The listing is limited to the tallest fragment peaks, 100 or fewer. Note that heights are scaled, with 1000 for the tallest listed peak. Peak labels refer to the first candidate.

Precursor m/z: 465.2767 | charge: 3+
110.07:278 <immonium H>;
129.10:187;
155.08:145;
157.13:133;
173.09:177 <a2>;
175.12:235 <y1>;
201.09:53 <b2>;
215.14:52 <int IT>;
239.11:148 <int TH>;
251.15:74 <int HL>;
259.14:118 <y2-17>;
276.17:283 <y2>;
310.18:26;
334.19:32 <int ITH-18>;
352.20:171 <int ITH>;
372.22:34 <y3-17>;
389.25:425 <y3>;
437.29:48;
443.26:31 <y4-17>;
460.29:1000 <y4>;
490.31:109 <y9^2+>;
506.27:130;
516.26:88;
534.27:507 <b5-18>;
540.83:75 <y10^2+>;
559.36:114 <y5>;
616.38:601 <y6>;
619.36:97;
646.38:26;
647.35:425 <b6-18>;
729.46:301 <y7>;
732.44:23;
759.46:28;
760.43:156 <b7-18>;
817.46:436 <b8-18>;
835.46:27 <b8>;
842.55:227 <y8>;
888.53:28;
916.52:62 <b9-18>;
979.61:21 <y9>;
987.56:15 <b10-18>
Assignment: EAITHLLGVALTR [confident, 99%]
Molecular formula: C62H108N18O18 | Calculated monoisotopic mass: 1392.8089 Da | Precursor mass error: -0.4 ppm | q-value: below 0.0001 | Protein: Condensin complex subunit 1 (NCAPD2, Q15021) | Location: 221-233 | Organism: Homo sapiens | Residues whose order the peaks leave open: E1-A2

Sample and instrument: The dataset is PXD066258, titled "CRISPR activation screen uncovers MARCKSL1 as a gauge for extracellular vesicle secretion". Organism(s): Homo sapiens. enzyme=trypsin. Fragmentation technique: HCD.